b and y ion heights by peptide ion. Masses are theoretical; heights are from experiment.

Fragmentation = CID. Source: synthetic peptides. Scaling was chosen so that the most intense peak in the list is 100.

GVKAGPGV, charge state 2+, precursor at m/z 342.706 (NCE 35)
567.325:3.0 b7;528.314:100.0 y6;413.251:4.0 b5;400.219:12.0 y5;356.229:2.0 b4;329.182:2.0 y4;285.192:3.0 b3;272.160:4.0 y3;
157.097:27.0 b2

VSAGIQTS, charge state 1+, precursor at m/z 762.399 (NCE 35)
663.331:8.0 y7;657.357:77.0 b7;576.299:51.0 y6;556.309:100.0 b6;505.262:15.0 y5;448.240:3.0 y4;428.250:36.0 b5;335.156:33.0 y3;
315.166:2.0 b4

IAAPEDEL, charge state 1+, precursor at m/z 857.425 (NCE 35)
744.341:1.0 y7;726.330:21.0 b7;673.304:36.0 y6;602.267:100.0 y5;597.288:5.0 b6;482.261:2.0 b5

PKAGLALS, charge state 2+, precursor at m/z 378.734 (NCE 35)
659.409:7.0 y7;651.419:41.0 b7;538.335:57.0 b6;531.314:12.0 y6;467.298:16.0 b5;354.214:2.0 b4;326.213:100.0 b7 2+;297.192:3.0 b3;
290.171:17.0 y3;269.671:2.0 b6 2+;226.155:16.0 b2;219.134:26.0 y2

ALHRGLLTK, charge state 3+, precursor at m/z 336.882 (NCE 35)
531.350:2.0 y5;469.301:12.0 y8 2+;431.767:4.0 b8 2+;412.759:100.0 y7 2+;381.243:4.0 b7 2+;361.245:2.0 y3;344.229:6.0 y6 2+;322.187:4.0 b3;
239.648:2.0 b4 2+;185.128:7.0 b2;147.113:2.0 y1

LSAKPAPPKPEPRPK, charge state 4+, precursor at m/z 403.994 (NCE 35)
723.415:6.0 y6;607.356:19.0 y11 2+;568.345:7.0 b6;558.830:46.0 y10 2+;523.311:24.0 y9 2+;500.628:100.0 y14 3+;497.319:4.0 y4;489.621:2.0 b14 3+;
474.785:16.0 y8 2+;471.617:15.0 y13 3+;447.938:4.0 y12 3+;381.729:2.0 b8 2+;362.211:7.0 y6 2+;349.210:8.0 y9 3+;333.203:4.0 b7 2+;297.520:1.0 b9 3+;
284.676:2.0 b6 2+;272.160:1.0 b3;249.163:81.0 y4 2+;244.166:3.0 y2;201.123:4.0 b2;200.637:2.0 y3 2+

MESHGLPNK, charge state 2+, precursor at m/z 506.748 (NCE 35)
881.448:13.0 y8;866.383:20.0 b8;752.405:78.0 y7;665.373:24.0 y6;655.287:100.0 b6;542.203:11.0 b5;528.314:56.0 y5;485.181:43.0 b4;
471.293:27.0 y4;441.227:21.0 y8 2+;433.695:6.0 b8 2+;376.673:98.0 b7 2+;358.208:82.0 y3;348.122:9.0 b3;333.190:14.0 y6 2+;271.605:2.0 b5 2+;
264.661:3.0 y5 2+;261.156:34.0 y2;243.094:3.0 b4 2+;147.113:3.0 y1

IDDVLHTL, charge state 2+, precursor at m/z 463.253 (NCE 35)
812.415:34.0 y7;794.404:11.0 b7;697.388:100.0 y6;693.357:8.0 b6;582.361:16.0 y5;556.298:8.0 b5;483.293:43.0 y4;443.214:20.0 b4;
406.711:6.0 y7 2+;397.706:28.0 b7 2+;370.208:21.0 y3;347.182:1.0 b6 2+;344.145:20.0 b3;233.150:6.0 y2;229.118:44.0 b2

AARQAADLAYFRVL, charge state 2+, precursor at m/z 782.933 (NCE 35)
1266.684:8.0 y11;1178.595:4.0 b11;1138.625:5.0 y10;1067.588:5.0 y9;1031.527:10.0 b10;996.551:7.0 y8;881.524:91.0 y7;868.464:11.0 b9;
797.426:4.0 b8;768.440:9.0 y6;747.415:3.0 y13 2+;717.386:26.0 b13 2+;711.896:3.0 y12 2+;697.403:7.0 y5;684.342:100.0 b7;667.852:31.0 b12 2+;
633.846:3.0 y11 2+;569.315:4.0 b6;534.340:5.0 y4;516.267:1.0 b10 2+;498.278:2.0 b5;441.266:2.0 y7 2+;427.241:2.0 b4;399.217:2.0 b8 2+;
387.271:2.0 y3;342.675:2.0 b7 2+;299.183:9.0 b3

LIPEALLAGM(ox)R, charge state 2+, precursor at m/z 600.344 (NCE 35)
1025.570:2.0 b10;973.514:12.0 y9;821.513:5.0 b8;750.476:4.0 b7;747.418:2.0 y7;676.381:1.0 y6;637.392:2.0 b6;563.297:3.0 y5;
543.802:2.0 y10 2+;524.308:2.0 b5;487.260:100.0 y9 2+;450.213:4.0 y4;379.176:5.0 y3;227.175:2.0 b2

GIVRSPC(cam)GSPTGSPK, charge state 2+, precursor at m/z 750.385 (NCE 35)
1353.658:2.0 b14;1329.658:2.0 y13;1256.605:100.0 b13;1230.590:3.0 y12;1169.573:16.0 b12;1112.552:15.0 b11;1074.488:23.0 y11;1011.504:2.0 b10;
987.456:28.0 y10;914.451:55.0 b9;890.404:3.0 y9;827.419:9.0 b8;770.398:10.0 b7;730.373:10.0 y8;677.333:4.0 b14 2+;673.352:6.0 y7;
665.333:13.0 y13 2+;628.806:7.0 b13 2+;615.798:7.0 y12 2+;610.367:3.0 b6;586.320:34.0 y6;585.290:4.0 b12 2+;556.779:3.0 b11 2+;513.314:12.0 b5;
494.232:2.0 y10 2+;489.267:6.0 y5;457.729:2.0 b9 2+;426.282:18.0 b4;388.219:3.0 y4;331.198:5.0 y3;244.166:24.0 y2